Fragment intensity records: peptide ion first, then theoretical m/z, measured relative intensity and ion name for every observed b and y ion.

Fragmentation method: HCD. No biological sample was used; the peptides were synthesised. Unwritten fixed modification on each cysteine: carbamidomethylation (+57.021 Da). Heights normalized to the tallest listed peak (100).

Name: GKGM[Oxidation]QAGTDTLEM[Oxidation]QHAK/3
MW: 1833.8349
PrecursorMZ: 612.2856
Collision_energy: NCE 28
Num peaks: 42
147.113 17 y1
186.124 30 b2
218.150 27 y2
315.655 7 y5 2+
323.652 1 b7 2+
355.209 16 y3
374.176 5 b8 2+
380.176 15 y6 2+
390.181 6 b4
431.690 12 b9 2+
436.718 19 y7 2+
482.214 31 b10 2+
483.267 10 y4
487.242 27 y8 2+
518.239 9 b5
538.756 7 b11 2+
544.756 9 y9 2+
589.276 17 b6
595.280 16 y10 2+
603.277 10 b12 2+
623.790 12 y11 2+
630.303 41 y5
646.298 11 b7
659.309 10 y12 2+
676.795 1 b13 2+
723.338 9 y13 2+
747.345 10 b8
759.345 100 y6
796.856 5 y14 2+
809.353 14 b15 2+
825.367 41 y15 2+
844.872 12 b16 2+
862.372 28 b9
872.429 35 y7
963.420 35 b10
973.477 14 y8
1076.504 7 b11
1088.504 10 y9
1189.552 1 y10
1205.547 2 b12
1246.573 4 y11
1317.610 1 y12

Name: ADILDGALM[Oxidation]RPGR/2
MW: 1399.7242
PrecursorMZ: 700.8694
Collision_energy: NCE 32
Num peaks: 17
175.119 7 y1
187.071 2 b2
300.155 21 b3
329.193 19 y3
413.239 2 b4
437.240 100 y8 2+
494.753 5 y9 2+
528.266 2 b5
551.295 9 y10 2+
585.288 1 b6
607.837 63 y11 2+
632.330 2 y5
656.325 5 b7
665.351 2 y12 2+
873.472 2 y8
988.499 2 y9
1072.546 5 b10

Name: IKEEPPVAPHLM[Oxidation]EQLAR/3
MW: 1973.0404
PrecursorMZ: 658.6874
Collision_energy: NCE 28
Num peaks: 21
175.119 4 y1
242.186 8 b2
299.166 1 b5 2+
371.229 5 b3
500.271 5 b4
507.263 1 y8 2+
555.790 8 y9 2+
591.308 4 y10 2+
689.369 10 y12 2+
737.895 100 y13 2+
763.377 2 y6
802.417 7 y14 2+
808.411 2 b14 2+
864.483 2 b8
866.938 21 y15 2+
876.461 3 y7
900.472 1 b16 2+
1013.520 1 y8
1110.572 10 y9
1181.609 3 y10
1377.731 2 y12

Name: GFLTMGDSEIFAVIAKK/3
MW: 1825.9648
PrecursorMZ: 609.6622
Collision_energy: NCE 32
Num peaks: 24
147.113 31 y1
205.097 100 b2
275.208 14 y2
318.181 33 b3
346.245 29 y3
388.755 4 y7 2+
419.229 15 b4
445.297 3 y8 2+
459.329 37 y4
553.334 12 y10 2+
558.397 22 y5
610.848 15 y11 2+
629.434 32 y6
639.359 59 y12 2+
704.879 63 y13 2+
755.403 90 y14 2+
776.503 75 y7
811.945 30 y15 2+
889.587 33 y8
1018.630 15 y9
1105.662 16 y10
1220.688 8 y11
1277.710 36 y12
1408.750 3 y13

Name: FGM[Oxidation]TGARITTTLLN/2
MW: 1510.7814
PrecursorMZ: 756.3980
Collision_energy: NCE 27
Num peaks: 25
133.061 53 y1
205.097 4 b2
246.145 100 y2
352.133 11 b3
359.229 11 y3
453.180 5 b4
460.277 5 y4
476.239 11 b9 2+
526.763 13 b10 2+
530.311 4 y10 2+
561.324 5 y5
577.287 71 b11 2+
633.829 49 b12 2+
690.371 15 b13 2+
737.340 7 b7
850.424 13 b8
931.557 2 y8
951.472 16 b9
1002.594 2 y9
1052.519 15 b10
1059.616 7 y10
1153.567 42 b11
1160.663 7 y11
1266.651 96 b12
1379.735 18 b13

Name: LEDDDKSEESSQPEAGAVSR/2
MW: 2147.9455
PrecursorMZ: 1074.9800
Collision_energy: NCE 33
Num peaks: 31
175.119 7 y1
243.134 9 b2
262.151 9 y2
358.161 3 b3
361.219 6 y3
432.257 4 y4
473.188 6 b4
489.278 16 y5
560.315 20 y6
588.215 14 b5
689.358 3 y7
716.310 12 b6
781.376 23 y15 2+
786.410 100 y8
803.342 12 b7
838.890 17 y16 2+
896.403 11 y17 2+
914.469 12 y9
932.384 10 b8
953.917 16 y18 2+
1001.501 22 y10
1018.438 4 y19 2+
1061.427 11 b9
1088.533 35 y11
1148.459 5 b10
1217.576 19 y12
1235.491 3 b11
1346.618 17 y13
1363.550 11 b12
1433.650 32 y14
1561.745 3 y15

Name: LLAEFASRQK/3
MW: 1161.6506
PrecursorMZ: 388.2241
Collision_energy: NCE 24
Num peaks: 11
147.113 5 y1
227.175 8 b2
368.709 16 y6 2+
431.272 1 y3
433.230 10 y7 2+
468.749 100 y8 2+
518.305 10 y4
525.291 46 y9 2+
589.342 12 y5
736.410 16 y6
865.453 3 y7

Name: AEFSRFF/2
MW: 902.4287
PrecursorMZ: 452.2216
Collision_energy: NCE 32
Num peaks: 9
166.086 4 y1
201.087 21 b2
313.155 4 y2
352.182 1 y5 2+
469.256 5 y3
556.288 43 y4
591.289 3 b5
703.356 100 y5
832.399 9 y6